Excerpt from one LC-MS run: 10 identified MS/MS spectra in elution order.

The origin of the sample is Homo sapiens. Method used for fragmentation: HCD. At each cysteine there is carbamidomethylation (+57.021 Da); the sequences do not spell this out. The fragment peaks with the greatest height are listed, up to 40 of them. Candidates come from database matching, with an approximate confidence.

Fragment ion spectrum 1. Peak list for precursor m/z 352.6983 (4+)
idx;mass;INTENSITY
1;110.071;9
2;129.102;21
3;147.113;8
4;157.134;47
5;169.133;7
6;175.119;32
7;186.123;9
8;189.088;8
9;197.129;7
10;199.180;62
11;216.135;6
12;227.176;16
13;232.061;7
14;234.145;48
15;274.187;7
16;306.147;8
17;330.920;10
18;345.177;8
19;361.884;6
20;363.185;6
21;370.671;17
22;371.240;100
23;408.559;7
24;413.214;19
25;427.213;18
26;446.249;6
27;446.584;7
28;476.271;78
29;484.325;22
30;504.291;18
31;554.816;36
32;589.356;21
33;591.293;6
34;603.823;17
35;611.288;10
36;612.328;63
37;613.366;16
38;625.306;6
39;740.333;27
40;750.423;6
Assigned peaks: y1 +R at 175.119, y2 +V at 274.187, y3 +P at 371.240, y3²⁺ at 186.123, y4 +L at 484.325, y5 +E at 613.366, y6 +H at 750.423, y8²⁺ +TR at 504.291, y9²⁺ +T at 554.816, y10²⁺ +D at 612.328, y10³⁺ at 408.559, y11³⁺ +L at 446.249, a2 at 157.134, int(PV-CO) at 169.133, int(PV) at 197.129, imm. H at 110.071, y11³⁺ isotope at 446.584
Candidates:
- ALDTTRHELPVR | firm, 99%
Protein match: HAUS augmin-like complex subunit 8 (HAUS8, Q9BT25); Protein's organism: Homo sapiens; Neutral mass: 1406.764 Da

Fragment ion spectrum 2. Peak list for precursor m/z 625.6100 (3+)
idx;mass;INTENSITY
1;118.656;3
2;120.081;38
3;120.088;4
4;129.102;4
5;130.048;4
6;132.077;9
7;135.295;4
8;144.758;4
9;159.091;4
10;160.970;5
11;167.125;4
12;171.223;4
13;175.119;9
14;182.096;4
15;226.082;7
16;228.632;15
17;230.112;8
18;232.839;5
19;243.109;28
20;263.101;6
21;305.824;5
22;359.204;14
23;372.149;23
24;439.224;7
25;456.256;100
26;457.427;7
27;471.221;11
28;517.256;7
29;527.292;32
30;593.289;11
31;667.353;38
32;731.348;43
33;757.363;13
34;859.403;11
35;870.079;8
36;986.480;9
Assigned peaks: y1 +R at 175.119, y3 +PS at 359.204, y4 +P at 456.256, y4²⁺ at 228.632, y5 +A at 527.292, y7 +GM[Oxidation] at 731.348, y8 +Q at 859.403, b2 +NQ at 243.109, b3 +E at 372.149, b4 +V at 471.221, y7-CH4SO at 667.353, b2-NH3 at 226.082, int(TQ) at 230.112, imm. W at 159.091
Candidates:
- NQEVWEETQGM[Oxidation]APPSR | good, 90%
Protein match: HAUS augmin-like complex subunit 8 (HAUS8, Q9BT25); Protein's organism: Homo sapiens; Neutral mass: 1873.808 Da

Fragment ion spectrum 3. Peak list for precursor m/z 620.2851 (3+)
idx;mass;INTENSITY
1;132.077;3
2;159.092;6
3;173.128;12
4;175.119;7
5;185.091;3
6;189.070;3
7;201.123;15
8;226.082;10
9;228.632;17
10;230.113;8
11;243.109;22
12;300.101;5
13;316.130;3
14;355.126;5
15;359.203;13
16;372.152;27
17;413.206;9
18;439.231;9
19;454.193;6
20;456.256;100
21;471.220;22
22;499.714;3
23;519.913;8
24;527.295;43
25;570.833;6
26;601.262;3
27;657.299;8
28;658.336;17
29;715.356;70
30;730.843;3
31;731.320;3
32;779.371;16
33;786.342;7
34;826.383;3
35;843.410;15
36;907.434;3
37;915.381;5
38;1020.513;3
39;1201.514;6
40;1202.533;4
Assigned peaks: y1 +R at 175.119, y3 +PS at 359.203, y4 +P at 456.256, y4²⁺ at 228.632, y5 +A at 527.295, y6 +M at 658.336, y7 +G at 715.356, y8 +Q at 843.410, b2 +NQ at 243.109, b3 +E at 372.152, b4 +V at 471.220, b5 +W at 657.299, b6 +E at 786.342, b7 +E at 915.381, b10 +TQG at 1201.514, y4-NH3 at 439.231, y8-NH3 at 826.383, y8-H2O²⁺ at 413.206, b2-NH3 at 226.082, b3-NH3 at 355.126, b4-NH3 at 454.193, int(PS) at 185.091, int(GM) at 189.070, int(TQ) at 230.113, int(WE) at 316.130, imm. W at 159.092
Candidates:
- NQEVWEETQGMAPPSR | firm, 99%
Protein match: HAUS augmin-like complex subunit 8 (HAUS8, Q9BT25); Protein's organism: Homo sapiens; Neutral mass: 1857.833 Da

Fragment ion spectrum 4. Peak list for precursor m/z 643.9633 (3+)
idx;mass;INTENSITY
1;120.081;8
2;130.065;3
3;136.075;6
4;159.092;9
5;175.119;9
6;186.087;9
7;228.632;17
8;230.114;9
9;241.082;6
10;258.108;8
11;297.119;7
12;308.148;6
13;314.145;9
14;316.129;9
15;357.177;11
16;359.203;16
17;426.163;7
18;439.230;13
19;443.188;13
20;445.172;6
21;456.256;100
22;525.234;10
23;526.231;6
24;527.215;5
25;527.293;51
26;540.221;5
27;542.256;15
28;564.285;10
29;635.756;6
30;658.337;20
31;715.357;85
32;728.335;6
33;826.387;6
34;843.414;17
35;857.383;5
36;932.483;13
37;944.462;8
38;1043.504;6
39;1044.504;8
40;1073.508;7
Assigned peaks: y1 +R at 175.119, y3 +PS at 359.203, y4 +P at 456.256, y4²⁺ at 228.632, y5 +A at 527.293, y6 +M at 658.337, y7 +G at 715.357, y8 +Q at 843.414, y9 +T at 944.462, y10 +E at 1073.508, b2 +AN at 186.087, b3 +Q at 314.145, b4 +E at 443.188, b5 +V at 542.256, b6 +W at 728.335, b7 +E at 857.383, y4-NH3 at 439.230, y8-NH3 at 826.387, b3-NH3 at 297.119, b4-NH3 at 426.163, b5-NH3 at 525.234, int(TQ) at 230.114, int(QE) at 258.108, int(WE) at 316.129, int(QEV) at 357.177, int(WEE) at 445.172, imm. W at 159.092
Candidates:
- ANQEVWEETQGMAPPSR | firm, 99%
Protein match: HAUS augmin-like complex subunit 8 (HAUS8, Q9BT25); Protein's organism: Homo sapiens; Neutral mass: 1928.868 Da

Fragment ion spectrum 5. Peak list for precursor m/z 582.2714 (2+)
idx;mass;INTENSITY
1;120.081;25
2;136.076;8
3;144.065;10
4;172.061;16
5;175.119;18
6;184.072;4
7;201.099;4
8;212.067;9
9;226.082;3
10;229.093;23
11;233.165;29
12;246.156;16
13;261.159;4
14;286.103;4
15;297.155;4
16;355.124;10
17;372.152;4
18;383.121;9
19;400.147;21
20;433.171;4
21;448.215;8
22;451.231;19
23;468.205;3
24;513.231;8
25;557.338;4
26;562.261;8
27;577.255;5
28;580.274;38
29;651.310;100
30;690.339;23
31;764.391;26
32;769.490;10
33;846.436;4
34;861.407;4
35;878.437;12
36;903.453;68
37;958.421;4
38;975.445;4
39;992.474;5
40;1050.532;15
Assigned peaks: y1 +R at 175.119, y3 +FE at 451.231, y4 +E at 580.274, y5 +A at 651.310, y6 +L at 764.391, y7 +N at 878.437, y8 +N at 992.474, b1 +[Acetyl]-E at 172.061, b2 +N at 286.103, b3 +N at 400.147, b4 +L at 513.231, y4-H2O at 562.261, y7-NH3 at 861.407, b3-NH3 at 383.121, a1 at 144.065, a3 at 372.152, int(NN-CO) at 201.099, int(NN) at 229.093, imm. F at 120.081
Candidates:
- [Acetyl]-ENNLAEFER | firm, 99%
Protein match: HAUS augmin-like complex subunit 8 (HAUS8, Q9BT25); Protein's organism: Homo sapiens; Neutral mass: 1162.528 Da

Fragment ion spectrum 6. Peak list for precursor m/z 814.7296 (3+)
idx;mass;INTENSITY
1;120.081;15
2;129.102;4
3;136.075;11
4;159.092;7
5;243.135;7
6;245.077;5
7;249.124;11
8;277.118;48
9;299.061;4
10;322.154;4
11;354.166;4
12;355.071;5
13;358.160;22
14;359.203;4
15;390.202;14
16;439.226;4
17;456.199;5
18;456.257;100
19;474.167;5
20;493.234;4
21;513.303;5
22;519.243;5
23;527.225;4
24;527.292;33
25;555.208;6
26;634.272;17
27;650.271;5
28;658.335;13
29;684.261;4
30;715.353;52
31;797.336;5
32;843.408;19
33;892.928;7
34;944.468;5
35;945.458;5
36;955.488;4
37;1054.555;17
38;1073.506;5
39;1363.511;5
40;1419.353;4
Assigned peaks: y3 +PSR at 359.203, y4 +P at 456.257, y5 +A at 527.292, y6 +M at 658.335, y7 +G at 715.353, y8 +Q at 843.408, y9 +T at 944.468, y10 +E at 1073.506, b5 at 513.303, b9 at 955.488, b10 +V at 1054.555, b16²⁺ at 892.928, y4-NH3 at 439.226, imm. W at 159.092
Candidates:
- KEAALANQEVWEETQGMAPPSR | firm, 99%
Protein match: HAUS augmin-like complex subunit 8 (HAUS8, Q9BT25); Protein's organism: Homo sapiens; Neutral mass: 2441.167 Da

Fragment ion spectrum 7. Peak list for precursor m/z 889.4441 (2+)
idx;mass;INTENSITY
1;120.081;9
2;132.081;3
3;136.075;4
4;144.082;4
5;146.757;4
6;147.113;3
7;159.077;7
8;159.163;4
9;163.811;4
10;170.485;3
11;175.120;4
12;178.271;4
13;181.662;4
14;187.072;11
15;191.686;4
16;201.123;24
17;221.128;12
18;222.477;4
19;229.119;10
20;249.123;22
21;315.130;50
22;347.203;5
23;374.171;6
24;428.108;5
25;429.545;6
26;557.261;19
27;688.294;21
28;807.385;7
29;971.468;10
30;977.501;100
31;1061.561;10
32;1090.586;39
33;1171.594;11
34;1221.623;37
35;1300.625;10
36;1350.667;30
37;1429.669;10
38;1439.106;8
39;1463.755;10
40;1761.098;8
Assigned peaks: y1 +R at 175.120, y3 +AT at 347.203, y9 at 977.501, y10 +L at 1090.586, y11 +M at 1221.623, y12 +E at 1350.667, y13 +I at 1463.755, b2 +DA at 187.072, b3 +Q at 315.130, b5 +IE at 557.261, b6 +M at 688.294, a2 at 159.077, int(LS) at 201.123, int(IEM) at 374.171, imm. F at 120.081
Candidates:
- DAQIEMLSPFEAVATR | firm, 99%
Protein match: HAUS augmin-like complex subunit 8 (HAUS8, Q9BT25); Protein's organism: Homo sapiens; Neutral mass: 1776.874 Da

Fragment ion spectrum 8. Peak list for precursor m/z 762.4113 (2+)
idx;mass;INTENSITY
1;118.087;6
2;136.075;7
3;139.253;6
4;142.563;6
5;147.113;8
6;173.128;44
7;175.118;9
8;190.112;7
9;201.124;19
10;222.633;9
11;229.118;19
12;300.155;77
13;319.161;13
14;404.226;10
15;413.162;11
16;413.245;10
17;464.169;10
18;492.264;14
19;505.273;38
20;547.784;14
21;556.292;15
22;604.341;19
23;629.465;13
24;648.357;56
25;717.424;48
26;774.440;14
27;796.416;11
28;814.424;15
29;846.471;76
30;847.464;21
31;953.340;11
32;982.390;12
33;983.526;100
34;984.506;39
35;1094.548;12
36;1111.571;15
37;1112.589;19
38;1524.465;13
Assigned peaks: y1 +R at 175.118, y3 +TQ at 404.226, y4 +T at 505.273, y5 +V at 604.341, y6 +L at 717.424, y7 +E at 846.471, y8 +H at 983.526, y8²⁺ at 492.264, y9²⁺ +Q at 556.292, y11²⁺ +AL at 648.357, b2 +LD at 229.118, b3 +A at 300.155, y9-NH3 at 1094.548, y9-NH3²⁺ at 547.784, a2 at 201.124
Candidates:
- LDALQHELVTTQR | firm, 99%
Protein match: HAUS augmin-like complex subunit 8 (HAUS8, Q9BT25); Protein's organism: Homo sapiens; Neutral mass: 1522.808 Da

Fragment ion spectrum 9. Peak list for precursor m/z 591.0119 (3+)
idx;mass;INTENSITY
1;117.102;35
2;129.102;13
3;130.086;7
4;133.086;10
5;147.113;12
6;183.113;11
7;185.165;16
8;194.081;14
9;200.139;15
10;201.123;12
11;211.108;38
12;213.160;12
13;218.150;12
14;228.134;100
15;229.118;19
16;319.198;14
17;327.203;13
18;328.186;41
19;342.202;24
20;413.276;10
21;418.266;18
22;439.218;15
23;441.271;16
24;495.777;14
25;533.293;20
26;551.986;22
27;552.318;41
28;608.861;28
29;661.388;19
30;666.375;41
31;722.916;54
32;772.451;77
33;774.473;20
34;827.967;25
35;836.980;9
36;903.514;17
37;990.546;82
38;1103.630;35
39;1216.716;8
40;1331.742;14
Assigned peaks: y1 +K at 147.113, y2 +A at 218.150, y3 +T at 319.198, y4 +V at 418.266, y5 +D at 533.293, y6 +K at 661.388, y7 +L at 774.473, y8 +E at 903.514, y9 +S at 990.546, y9²⁺ at 495.777, y10 +L at 1103.630, y10²⁺ at 552.318, y11 +L at 1216.716, y11²⁺ at 608.861, y12 +D at 1331.742, y12²⁺ at 666.375, y13²⁺ +L at 722.916, y14²⁺ +V at 772.451, b2 +VQ at 228.134, b3 +V at 327.203, y1-H2O at 129.102, y1-NH3 at 130.086, y2-NH3 at 201.123, y15-NH3²⁺ at 827.967, b2-NH3 at 211.108, a2 at 200.139, int(VL-CO) at 185.165, int(VL) at 213.160, int(LD) at 229.118, int(VLD) at 328.186, int(LDL) at 342.202, int(VLDL) at 441.271
Candidates:
- VQVLDLLSELKDVTAK | firm, 99%
Protein match: HAUS augmin-like complex subunit 8 (HAUS8, Q9BT25); Protein's organism: Homo sapiens; Neutral mass: 1770.014 Da

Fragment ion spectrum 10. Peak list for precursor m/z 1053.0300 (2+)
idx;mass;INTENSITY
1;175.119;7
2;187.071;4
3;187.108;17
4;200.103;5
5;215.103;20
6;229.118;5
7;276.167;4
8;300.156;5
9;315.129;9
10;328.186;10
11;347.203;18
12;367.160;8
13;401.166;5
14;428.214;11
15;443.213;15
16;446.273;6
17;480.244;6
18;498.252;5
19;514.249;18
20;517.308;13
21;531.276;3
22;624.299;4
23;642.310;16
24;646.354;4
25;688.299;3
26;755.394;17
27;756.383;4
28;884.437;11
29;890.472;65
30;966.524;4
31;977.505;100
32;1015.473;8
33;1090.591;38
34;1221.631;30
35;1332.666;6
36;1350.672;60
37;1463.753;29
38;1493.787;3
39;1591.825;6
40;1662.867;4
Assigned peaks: y1 +R at 175.119, y2 +T at 276.167, y3 +A at 347.203, y4 +V at 446.273, y5 +A at 517.308, y6 +E at 646.354, y8 +PF at 890.472, y9 +S at 977.505, y10 +L at 1090.591, y11 +M at 1221.631, y12 +E at 1350.672, y13 +I at 1463.753, y14 +Q at 1591.825, y15 +A at 1662.867, b2 +DV at 215.103, b3 +L at 328.186, b4 +D at 443.213, b5 +A at 514.249, b6 +Q at 642.310, b7 +I at 755.394, b8 +E at 884.437, b9 +M at 1015.473, y12-H2O at 1332.666, b6-H2O at 624.299, a2 at 187.108, int(DA) at 187.071, int(AQ) at 200.103, int(LD) at 229.118, int(LDA) at 300.156, int(DAQ) at 315.129, int(LDAQ) at 428.214
Candidates:
- DVLDAQIEMLSPFEAVATR | firm, 99%
Protein match: HAUS augmin-like complex subunit 8 (HAUS8, Q9BT25); Protein's organism: Homo sapiens; Neutral mass: 2104.045 Da